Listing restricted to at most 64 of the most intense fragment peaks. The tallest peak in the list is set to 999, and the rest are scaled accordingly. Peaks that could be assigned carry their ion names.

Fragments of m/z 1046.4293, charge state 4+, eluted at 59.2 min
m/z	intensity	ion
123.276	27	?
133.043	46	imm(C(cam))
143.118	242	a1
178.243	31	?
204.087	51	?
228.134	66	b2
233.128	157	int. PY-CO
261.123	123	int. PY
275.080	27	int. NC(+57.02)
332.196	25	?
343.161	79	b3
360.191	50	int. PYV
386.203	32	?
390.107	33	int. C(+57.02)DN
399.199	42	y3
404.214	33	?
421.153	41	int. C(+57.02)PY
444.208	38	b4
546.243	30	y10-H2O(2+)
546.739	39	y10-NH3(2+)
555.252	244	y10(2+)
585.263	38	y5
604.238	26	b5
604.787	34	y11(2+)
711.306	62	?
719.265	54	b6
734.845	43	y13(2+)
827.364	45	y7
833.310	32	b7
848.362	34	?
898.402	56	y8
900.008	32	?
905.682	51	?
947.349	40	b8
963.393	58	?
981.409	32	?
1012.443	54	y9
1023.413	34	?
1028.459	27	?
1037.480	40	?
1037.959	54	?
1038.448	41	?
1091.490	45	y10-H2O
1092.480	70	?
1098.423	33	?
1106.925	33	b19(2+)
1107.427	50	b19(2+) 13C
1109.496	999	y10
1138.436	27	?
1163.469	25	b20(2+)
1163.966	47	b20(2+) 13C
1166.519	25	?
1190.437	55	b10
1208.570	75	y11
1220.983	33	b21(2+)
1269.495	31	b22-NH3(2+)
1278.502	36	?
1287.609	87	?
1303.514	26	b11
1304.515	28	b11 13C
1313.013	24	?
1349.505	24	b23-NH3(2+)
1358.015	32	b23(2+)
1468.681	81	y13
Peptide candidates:
1. (+57.02)-IGDTC(+57.02)DNNQDIDEDGHQNNLDNC(+57.02)PYVPNANQADHDK: medium

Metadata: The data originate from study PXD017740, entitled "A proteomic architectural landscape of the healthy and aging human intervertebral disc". Taxonomy: Homo sapiens. The sample: material: intervertebral disc; extract: 4M guanidine hydrochloride extract, tryptic peptides; fraction: high pH reversed-phase fraction 2. Proteins were digested with trypsin. Tandem mass spectra were obtained on Orbitrap Fusion Lumos by means of HCD fragmentation.